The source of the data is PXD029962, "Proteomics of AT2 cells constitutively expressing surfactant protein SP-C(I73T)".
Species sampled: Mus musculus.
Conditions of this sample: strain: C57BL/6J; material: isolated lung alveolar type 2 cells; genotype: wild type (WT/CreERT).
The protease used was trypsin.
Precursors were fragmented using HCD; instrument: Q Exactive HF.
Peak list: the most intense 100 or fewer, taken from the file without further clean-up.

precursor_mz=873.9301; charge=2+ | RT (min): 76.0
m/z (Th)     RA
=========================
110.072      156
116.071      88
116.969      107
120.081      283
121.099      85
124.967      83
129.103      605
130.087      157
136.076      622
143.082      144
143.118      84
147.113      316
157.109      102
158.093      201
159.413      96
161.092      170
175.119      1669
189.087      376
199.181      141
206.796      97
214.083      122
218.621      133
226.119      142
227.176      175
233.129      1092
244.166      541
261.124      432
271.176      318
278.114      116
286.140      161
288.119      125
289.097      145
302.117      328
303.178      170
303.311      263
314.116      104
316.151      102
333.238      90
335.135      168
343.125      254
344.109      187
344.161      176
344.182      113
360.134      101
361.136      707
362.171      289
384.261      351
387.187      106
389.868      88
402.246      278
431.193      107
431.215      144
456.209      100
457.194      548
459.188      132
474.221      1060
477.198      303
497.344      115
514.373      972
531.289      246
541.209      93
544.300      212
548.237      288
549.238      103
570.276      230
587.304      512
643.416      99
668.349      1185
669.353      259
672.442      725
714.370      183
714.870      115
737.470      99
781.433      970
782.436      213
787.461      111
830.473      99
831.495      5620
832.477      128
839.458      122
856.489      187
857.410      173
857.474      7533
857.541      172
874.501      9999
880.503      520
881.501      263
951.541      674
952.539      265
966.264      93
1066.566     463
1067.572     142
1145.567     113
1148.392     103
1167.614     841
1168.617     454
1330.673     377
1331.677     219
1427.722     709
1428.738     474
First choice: TSMPYTDAVIHEVQR (0.99)
Mods: none
Elemental formula: C75H119N21O25S
Calculated mass: 1745.8407 Da
Cleavages seen: 13 of 14
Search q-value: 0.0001
Source protein: Cytochrome P450 2F2 (Cyp2f2, P33267)
Residues: 344-358
Organism: Mus musculus
Precursor neutral mass: 1745.846 Da
Residues the ladder does not order: T1-S2
Assignments:
* 175.119 = y1
* 303.178 = y2
* 402.246 = y3
* 531.289 = y4
* 668.349 = y5
* 781.433 = y6
* 880.503 = y7
* 951.541 = y8
* 1066.566 = y9
* 1167.614 = y10
* 1330.673 = y11
* 1427.722 = y12
* 714.370 = y12^2
* 189.087 = b2
* 157.109 = y1-18
* 158.093 = y1-17
* 302.117 = b3-18
* 161.092 = a2
* 286.140 = internal-DAV
* 288.119 = internal-TDA
* 344.161 = internal-PYT-18
* 362.171 = internal-PYT
* 387.187 = internal-TDAV
* 477.198 = internal-PYTD
* 548.237 = internal-PYTDA
* 110.072 = imm. H
* 136.076 = imm. Y
* 549.238 = internal-PYTDA M+1
* 669.353 = y5 M+1
* 714.870 = y12^2 M+1
* 782.436 = y6 M+1
* 881.501 = y7 M+1
* 952.539 = y8 M+1
* 1067.572 = y9 M+1
* 1168.617 = y10 M+1
* 1331.677 = y11 M+1
* 1428.738 = y12 M+1